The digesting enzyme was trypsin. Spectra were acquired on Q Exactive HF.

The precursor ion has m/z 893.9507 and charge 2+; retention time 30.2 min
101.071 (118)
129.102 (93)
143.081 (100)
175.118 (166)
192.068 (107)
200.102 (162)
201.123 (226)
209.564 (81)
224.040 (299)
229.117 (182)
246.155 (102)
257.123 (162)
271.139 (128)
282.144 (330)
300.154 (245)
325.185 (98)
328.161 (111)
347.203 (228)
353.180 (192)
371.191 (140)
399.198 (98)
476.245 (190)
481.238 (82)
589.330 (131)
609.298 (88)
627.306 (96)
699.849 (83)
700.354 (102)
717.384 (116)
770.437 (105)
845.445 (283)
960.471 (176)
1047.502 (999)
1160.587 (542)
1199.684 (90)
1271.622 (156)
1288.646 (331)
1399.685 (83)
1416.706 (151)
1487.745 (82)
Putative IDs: {"EVAAQQISDQQLETAR": "firm"}
Molecular formula: C73H123N23O29
Monoisotopic mass: 1785.8857 Da
Precursor error: +0.6 ppm
Intensity explained: 88%
Backbone bonds with an ion: 14 of 15
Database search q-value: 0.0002
Neutral mass: 1785.887 Da
Stretches of unproven order: E1-V2
Assigned peaks: Q immonium = 101.071; AA internal = 143.081; y1 = 175.118; AQ internal = 200.102; a2 = 201.123; b2 = 229.117; y2 = 246.155; QQ internal = 257.123; AAQ internal = 271.139; b3-H2O = 282.144; b3 = 300.154; AQQ internal = 328.161; y3 = 347.203; b4-H2O = 353.180; b4 = 371.191; AAQQ internal = 399.198; y4 = 476.245; b5-H2O = 481.238; y5 = 589.330; b6-H2O = 609.298; b6 = 627.306; y12-H2O++ = 699.849; y6-NH3 = 700.354; y6 = 717.384; y7 = 845.445; y8 = 960.471; y9 = 1047.502; y10 = 1160.587; y11-NH3 = 1271.622; y11 = 1288.646; y12-NH3 = 1399.685; y12 = 1416.706; y13 = 1487.745